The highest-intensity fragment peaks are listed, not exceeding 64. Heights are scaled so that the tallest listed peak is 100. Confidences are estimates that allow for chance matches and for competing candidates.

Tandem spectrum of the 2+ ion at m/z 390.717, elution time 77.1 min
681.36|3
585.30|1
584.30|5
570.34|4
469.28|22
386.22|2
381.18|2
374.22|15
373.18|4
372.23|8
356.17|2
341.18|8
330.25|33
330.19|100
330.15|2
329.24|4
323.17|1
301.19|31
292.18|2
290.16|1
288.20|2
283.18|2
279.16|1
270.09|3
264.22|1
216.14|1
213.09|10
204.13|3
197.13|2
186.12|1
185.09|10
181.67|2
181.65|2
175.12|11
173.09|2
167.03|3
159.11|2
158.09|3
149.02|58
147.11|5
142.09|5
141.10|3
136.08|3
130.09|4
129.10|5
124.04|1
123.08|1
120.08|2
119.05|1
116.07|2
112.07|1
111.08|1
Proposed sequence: VPDPAPGK
Reliability: 0.99
Formula: C35H57N9O11
Theoretical neutral mass: 779.4178 Da
Intensity explained: 23%
Bonds covered: 6 of 7
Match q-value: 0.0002
Protein's organism: Mycobacterium tuberculosis
Residues whose order the peaks leave open: P4-A5
Assigned peaks: 129.10 -> y1-H2O, 130.09 -> y1-NH3, 147.11 -> y1, 186.12 -> y2-H2O, 197.13 -> b2, 204.13 -> y2, 283.18 -> y3-H2O, 301.19 -> y3, 323.17 -> int PAPG, 341.18 -> y7²⁺, 381.18 -> int PDPA, 469.28 -> y5, 584.30 -> y6, 681.36 -> y7

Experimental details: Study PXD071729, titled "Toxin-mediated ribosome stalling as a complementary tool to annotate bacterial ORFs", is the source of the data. organism=Mycobacterium tuberculosis H37Rv. Protein cleavage by trypsin. Instrument of acquisition: Orbitrap Eclipse.